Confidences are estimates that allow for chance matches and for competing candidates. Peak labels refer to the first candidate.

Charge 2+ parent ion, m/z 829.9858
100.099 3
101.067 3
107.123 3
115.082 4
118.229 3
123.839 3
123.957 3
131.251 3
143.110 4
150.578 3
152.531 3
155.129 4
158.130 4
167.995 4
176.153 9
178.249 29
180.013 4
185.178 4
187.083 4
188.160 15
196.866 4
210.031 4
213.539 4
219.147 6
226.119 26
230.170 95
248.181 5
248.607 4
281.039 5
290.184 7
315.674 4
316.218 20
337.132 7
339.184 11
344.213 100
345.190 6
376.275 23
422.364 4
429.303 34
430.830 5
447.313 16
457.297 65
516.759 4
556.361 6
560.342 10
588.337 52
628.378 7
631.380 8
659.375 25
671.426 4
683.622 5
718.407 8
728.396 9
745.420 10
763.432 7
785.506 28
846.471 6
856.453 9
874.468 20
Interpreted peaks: int. QP at 226.119, intact tag at 230.170, a1 at 316.218, b1 at 344.213, y1 at 376.275, a2 at 429.303, y2 at 447.313, b2 at 457.297, a3 at 560.342, b3 at 588.337, a4 at 631.380, b4 at 659.375, y4-NH3 at 671.426, b5-H2O at 728.396, y5 at 785.506, a6 at 846.471, b6-H2O at 856.453, b6 at 874.468
Leading candidate: [TMT6plex]-NLMASQPQLAK[TMT6plex]
Estimated confidence: 0.99
Modified residues: a TMT 6/10/11-plex tag on the N-terminus and a TMT 6/10/11-plex tag on K11 | Chemical formula: C67[13C]8H129N17[15N]2O20S | Share of listed intensity explained: 70% | Bond coverage: 7 of 10 | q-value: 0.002 | Source protein: Plakophilin-1 (PKP1, Q13835) | Precursor neutral mass: 1657.957 Da | Order not fixed by the main ion series: S5-Q6, P7-L9

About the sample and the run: The material is from Homo sapiens. Sample details: material: secretome (cell culture supernatant). The peptides result from digestion with trypsin. Instrument = Q Exactive.